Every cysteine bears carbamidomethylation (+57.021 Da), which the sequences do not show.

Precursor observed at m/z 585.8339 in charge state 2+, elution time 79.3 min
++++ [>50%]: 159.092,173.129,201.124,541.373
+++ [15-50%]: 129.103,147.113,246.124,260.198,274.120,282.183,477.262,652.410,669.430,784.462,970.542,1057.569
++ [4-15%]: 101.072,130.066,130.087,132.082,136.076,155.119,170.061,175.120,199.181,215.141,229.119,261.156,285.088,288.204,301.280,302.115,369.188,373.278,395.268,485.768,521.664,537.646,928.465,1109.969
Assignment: LSWDQPALLK
Confidence in the match: confident, 99%
Also possible: -
Elemental formula: C55H87N13O15 | Calculated monoisotopic mass: 1169.6445 Da | Explained intensity: 79% | Backbone bonds with an ion: 8 of 9 | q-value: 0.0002 | Neutral mass: 1169.653 Da
Peak labels: 101.072 = imm. Q, 129.103 = y1-18, 130.087 = y1-17, 147.113 = y1, 159.092 = imm. W, 173.129 = a2, 201.124 = b2, 246.124 = SW-28 internal, 260.198 = y2, 274.120 = SW internal, 282.183 = PAL internal, 302.115 = WD internal, 369.188 = b3-18, 373.278 = y3, 395.268 = PALL internal, 477.262 = y8-17^2+, 485.768 = y8^2+, 541.373 = y5, 652.410 = y6-17, 669.430 = y6, 784.462 = y7, 970.542 = y8, 1057.569 = y9

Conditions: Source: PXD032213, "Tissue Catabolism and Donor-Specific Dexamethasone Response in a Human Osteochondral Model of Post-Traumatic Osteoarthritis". Organism(s): Homo sapiens. Sample details: material: articular cartilage; clinical group: normal (Collins grade 0-1); treatment: no treatment; time: 21 days culture; medium: low-glucose phenol red-free DMEM. The digestion used trypsin. Instrument and fragmentation method: Q Exactive HF-X, HCD.